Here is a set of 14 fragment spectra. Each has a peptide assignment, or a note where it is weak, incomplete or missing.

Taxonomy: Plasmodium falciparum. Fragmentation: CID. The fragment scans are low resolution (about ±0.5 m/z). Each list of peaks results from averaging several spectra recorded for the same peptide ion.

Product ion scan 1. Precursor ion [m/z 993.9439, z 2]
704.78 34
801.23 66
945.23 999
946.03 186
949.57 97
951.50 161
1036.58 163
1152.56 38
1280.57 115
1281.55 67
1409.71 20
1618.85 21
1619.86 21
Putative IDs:
  SNS(+79.97)PLKEDSPNSYNNIK (confidence 65%)
  S(+79.97)NSPLKEDSPNSYNNIK (confidence 25%)
Fragment matches under the best match:
mz,ion
704.78,y12²⁺
801.23,y14-H2O²⁺
945.23,precursor-H3PO4²⁺
949.57,y8
951.50,b8
1036.58,y9
1280.57,y11
1281.55,y11 iso1
1618.85,y14
1619.86,y14 iso1

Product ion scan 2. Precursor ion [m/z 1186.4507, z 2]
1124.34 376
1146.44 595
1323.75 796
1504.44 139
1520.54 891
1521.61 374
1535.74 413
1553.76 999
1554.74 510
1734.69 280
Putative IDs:
  ETLYMDVNKDNTESS(+79.97)EEC(+57.02)Q (confidence 60%)
  ETLYMDVNKDNTES(+79.97)SEEC(+57.02)Q (confidence 20%)
  ETLYMDVNKDNT(+79.97)ESSEEC(+57.02)Q (confidence 5%)
Fragment matches under the best match:
mz,ion
1323.75,b11
1520.54,y12
1521.61,y12 iso1
1535.74,b13-H2O
1553.76,b13
1554.74,b13 iso1
1734.69,y14

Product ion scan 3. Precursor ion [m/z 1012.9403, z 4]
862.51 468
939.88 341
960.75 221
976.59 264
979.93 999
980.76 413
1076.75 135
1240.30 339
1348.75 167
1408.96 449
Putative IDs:
  IKEEQMDMDINYFDNPFS(+79.97)DNEDDKELYELLQK (confidence 30%)
  IKEEQMDMDINYFDNPFSDNEDDKELY(+79.97)ELLQK (confidence 15%)
  IKEEQMDMDINY(+79.97)FDNPFSDNEDDKELYELLQK (confidence 15%)
Fragment matches under the best match:
mz,ion
939.88,y22³⁺
1408.96,y22²⁺

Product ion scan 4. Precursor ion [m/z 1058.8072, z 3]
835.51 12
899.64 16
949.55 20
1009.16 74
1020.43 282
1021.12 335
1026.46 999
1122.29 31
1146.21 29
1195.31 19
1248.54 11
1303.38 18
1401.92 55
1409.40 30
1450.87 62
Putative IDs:
  IKTENSLLENNSNENKS(+79.97)ETDNENSDKK (confidence 40%)
  IKTENSLLENNS(+79.97)NENKSETDNENSDKK (confidence 20%)
  IKTENSLLENNSNENKSET(+79.97)DNENSDKK (confidence 15%)
  IKTENSLLENNSNENKSETDNENS(+79.97)DKK (confidence 10%)
Fragment matches under the best match:
mz,ion
1021.12,y26³⁺
1026.46,precursor-H3PO4³⁺
1122.29,b20-H3PO4²⁺
1146.21,y20-H3PO4²⁺
1248.54,y11-H3PO4
1401.92,b25-H3PO4²⁺
1450.87,b25²⁺

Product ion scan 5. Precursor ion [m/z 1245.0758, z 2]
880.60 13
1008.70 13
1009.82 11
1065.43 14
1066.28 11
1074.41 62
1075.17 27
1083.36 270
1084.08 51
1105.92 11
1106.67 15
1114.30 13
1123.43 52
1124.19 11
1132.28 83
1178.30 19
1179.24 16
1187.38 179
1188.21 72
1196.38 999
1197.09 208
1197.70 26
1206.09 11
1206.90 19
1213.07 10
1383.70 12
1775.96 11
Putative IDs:
  LLPQTDQTQENDKTYAS(+79.97)DTIK (confidence 55%)
  LLPQTDQTQENDKTYASDT(+79.97)IK (confidence 25%)
  LLPQTDQTQENDKT(+79.97)YASDTIK (confidence 10%)
Fragment matches under the best match:
mz,ion
1074.41,y18-H2O²⁺
1083.36,y19-H3PO4²⁺ or y18²⁺
1132.28,y19²⁺
1196.38,precursor-H3PO4²⁺
1383.70,b12
1775.96,b15

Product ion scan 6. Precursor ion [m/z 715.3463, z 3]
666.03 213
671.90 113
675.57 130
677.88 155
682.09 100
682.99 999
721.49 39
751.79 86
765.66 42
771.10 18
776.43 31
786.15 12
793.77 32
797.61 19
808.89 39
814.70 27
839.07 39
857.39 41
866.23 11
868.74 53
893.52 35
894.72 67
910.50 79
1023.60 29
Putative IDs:
  KLS(+79.97)LQENNNINNNHINGK (confidence 90%)
Fragment matches:
mz,ion
666.03,b11-H2O²⁺
682.99,precursor-H3PO4³⁺
857.39,b14²⁺
868.74,y15²⁺
910.50,y8

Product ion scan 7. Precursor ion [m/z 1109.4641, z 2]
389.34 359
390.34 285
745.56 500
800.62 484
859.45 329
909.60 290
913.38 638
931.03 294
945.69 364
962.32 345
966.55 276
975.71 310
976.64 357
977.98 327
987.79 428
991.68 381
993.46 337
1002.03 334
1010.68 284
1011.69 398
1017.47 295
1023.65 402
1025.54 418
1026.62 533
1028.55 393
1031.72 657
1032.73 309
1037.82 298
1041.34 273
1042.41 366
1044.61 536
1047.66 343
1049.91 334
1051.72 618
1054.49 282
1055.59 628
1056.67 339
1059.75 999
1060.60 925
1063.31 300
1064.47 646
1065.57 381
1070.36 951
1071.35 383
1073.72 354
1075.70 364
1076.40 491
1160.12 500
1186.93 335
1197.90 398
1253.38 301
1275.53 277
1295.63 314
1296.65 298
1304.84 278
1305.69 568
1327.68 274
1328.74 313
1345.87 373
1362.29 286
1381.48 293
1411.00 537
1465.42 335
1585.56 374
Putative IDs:
  NFS(+79.97)LISNSMTS(+79.97)NELLEMK (confidence 45%)
  NFSLIS(+79.97)NSMTS(+79.97)NELLEMK (confidence 10%)
  NFS(+79.97)LISNSMT(+79.97)SNELLEMK (confidence 10%)
  NFS(+79.97)LIS(+79.97)NSMTSNELLEMK (confidence 5%)
Fragment matches under the best match:
mz,ion
1275.53,y10
1362.29,y11
1585.56,b13

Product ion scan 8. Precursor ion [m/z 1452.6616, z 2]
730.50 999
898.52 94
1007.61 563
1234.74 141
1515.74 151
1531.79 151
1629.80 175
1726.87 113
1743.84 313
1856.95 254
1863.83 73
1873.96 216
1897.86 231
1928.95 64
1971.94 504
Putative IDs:
  NIYNNNTVDLNNS(+79.97)NNIYNPNIATSK (confidence 85%)
Fragment matches:
mz,ion
730.50,y7
1007.61,y9
1234.74,y11
1515.74,y13
1531.79,y14-H3PO4
1629.80,y14
1726.87,y15-NH3
1743.84,y15
1856.95,y16
1873.96,y17-H3PO4
1897.86,b16
1971.94,y17

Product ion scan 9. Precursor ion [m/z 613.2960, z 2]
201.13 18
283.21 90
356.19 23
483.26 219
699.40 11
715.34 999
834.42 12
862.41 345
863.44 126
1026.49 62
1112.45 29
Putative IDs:
  LSYFPNENNK (confidence 90%)
Fragment matches:
mz,ion
201.13,b2
483.26,a4
715.34,y6
834.42,b7-NH3
862.41,y7
863.44,y7 iso1
1112.45,y9

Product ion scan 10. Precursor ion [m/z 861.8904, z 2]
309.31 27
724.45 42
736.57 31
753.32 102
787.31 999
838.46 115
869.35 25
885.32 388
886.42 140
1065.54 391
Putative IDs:
  NNYS(+79.97)VNIPQTYTTK (confidence 55%)
  NNY(+79.97)SVNIPQTYTTK (confidence 5%)
Fragment matches under the best match:
mz,ion
724.45,y6-NH3
787.31,b7-H3PO4
838.46,y7
885.32,b7
886.42,b7 iso1
1065.54,y9

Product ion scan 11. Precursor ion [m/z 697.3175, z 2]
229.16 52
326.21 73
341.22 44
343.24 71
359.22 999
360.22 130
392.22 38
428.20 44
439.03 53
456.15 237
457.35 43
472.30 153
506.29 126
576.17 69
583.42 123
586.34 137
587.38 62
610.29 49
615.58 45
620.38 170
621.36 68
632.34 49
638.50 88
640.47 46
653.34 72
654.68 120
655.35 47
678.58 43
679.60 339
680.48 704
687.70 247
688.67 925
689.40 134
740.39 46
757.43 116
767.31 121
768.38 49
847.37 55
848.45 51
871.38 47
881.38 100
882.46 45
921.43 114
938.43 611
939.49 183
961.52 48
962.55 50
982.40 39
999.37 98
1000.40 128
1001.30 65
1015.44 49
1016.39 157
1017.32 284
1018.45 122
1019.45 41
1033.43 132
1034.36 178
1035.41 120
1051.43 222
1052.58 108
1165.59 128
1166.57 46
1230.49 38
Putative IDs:
  NNNLGNFNNNMK (confidence 99%)
Fragment matches:
mz,ion
229.16,b2
326.21,b3-NH3
343.24,b3
392.22,y3
428.20,a4
439.03,b4-NH3
456.15,b4
457.35,b4 iso1
506.29,y4
583.42,y10²⁺
610.29,b6-NH3
620.38,y5
621.36,y5 iso1
640.47,y11²⁺
688.67,precursor-H2O²⁺
757.43,b7-NH3
767.31,y6
768.38,y6 iso1
871.38,b8-NH3
881.38,y7
882.46,y7 iso1
921.43,y8-NH3
938.43,y8
939.49,y8 iso1
1051.43,y9
1052.58,y9 iso1
1165.59,y10
1166.57,y10 iso1
1230.49,b11-NH3

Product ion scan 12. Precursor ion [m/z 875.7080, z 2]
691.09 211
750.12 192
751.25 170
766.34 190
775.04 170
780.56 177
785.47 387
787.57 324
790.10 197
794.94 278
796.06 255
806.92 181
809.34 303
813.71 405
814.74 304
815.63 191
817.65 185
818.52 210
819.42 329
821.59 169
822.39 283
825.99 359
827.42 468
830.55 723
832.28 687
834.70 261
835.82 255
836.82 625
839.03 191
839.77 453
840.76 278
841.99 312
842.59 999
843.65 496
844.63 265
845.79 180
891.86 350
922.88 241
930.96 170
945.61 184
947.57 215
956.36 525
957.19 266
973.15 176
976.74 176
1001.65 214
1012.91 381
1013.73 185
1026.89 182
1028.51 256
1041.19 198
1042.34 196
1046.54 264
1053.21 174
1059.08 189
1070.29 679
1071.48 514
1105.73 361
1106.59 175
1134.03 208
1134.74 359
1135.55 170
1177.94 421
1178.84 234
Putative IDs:
  Y(+79.97)C(+57.02)DGDGY(+79.97)DC(+57.02)T(+79.97)DK(+42.01) (confidence 50%)
  (+42.01)-Y(+79.97)C(+57.02)DGDGY(+79.97)DC(+57.02)T(+79.97)DK (confidence 40%)
Fragment matches under the best match:
mz,ion
691.09,b5
973.15,b7-H2O

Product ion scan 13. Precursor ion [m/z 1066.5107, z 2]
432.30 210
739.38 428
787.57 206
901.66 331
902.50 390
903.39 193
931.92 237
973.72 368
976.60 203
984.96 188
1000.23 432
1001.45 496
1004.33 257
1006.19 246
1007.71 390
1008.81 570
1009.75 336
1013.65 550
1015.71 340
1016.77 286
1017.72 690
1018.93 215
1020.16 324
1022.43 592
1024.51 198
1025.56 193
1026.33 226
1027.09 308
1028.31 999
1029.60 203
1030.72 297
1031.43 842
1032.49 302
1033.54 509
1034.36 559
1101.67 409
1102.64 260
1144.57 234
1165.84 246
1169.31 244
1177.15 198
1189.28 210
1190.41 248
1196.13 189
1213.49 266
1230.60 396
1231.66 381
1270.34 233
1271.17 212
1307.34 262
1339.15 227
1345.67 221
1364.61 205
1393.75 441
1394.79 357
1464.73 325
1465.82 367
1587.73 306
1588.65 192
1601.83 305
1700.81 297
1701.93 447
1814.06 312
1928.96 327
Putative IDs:
  DATNEHAYESLNELILDGK (confidence 99%)
Fragment matches:
mz,ion
432.30,y4
739.38,b7
787.57,y7
901.66,y8
902.50,b8
903.39,b8 iso1
973.72,y17²⁺
1031.43,b9
1032.49,b9 iso1
1101.67,y10
1102.64,y10 iso1
1213.49,b11-H2O
1230.60,y11
1345.67,b12
1393.75,y12
1394.79,y12 iso1
1464.73,y13
1465.82,y13 iso1
1587.73,b14
1588.65,b14 iso1
1601.83,y14
1700.81,b15
1814.06,b16
1928.96,b17

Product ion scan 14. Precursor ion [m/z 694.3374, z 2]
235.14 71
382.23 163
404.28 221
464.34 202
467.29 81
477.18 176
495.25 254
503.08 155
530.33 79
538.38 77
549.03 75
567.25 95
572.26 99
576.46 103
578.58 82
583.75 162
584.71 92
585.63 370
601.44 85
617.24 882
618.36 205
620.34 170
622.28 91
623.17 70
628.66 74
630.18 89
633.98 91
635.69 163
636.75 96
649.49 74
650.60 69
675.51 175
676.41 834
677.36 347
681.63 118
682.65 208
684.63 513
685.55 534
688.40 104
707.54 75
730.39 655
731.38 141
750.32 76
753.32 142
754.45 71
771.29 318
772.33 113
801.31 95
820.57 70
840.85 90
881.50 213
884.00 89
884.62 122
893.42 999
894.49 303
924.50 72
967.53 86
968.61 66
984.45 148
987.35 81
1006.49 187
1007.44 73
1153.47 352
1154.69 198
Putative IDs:
  SM(+15.99)FLYINVNDR (confidence 99%)
Fragment matches:
mz,ion
235.14,b2
382.23,b3
404.28,y3
467.29,a4
477.18,b4-H2O
495.25,b4
503.08,y4
617.24,y5
618.36,y5 iso1
685.55,precursor-H2O²⁺
730.39,y6
731.38,y6 iso1
753.32,b6-H2O
754.45,b6-H2O iso1
771.29,b6
772.33,b6 iso1
893.42,y7
894.49,y7 iso1
967.53,b8-NH3
968.61,b8-NH3 iso1
984.45,b8
1006.49,y8
1007.44,y8 iso1
1153.47,y9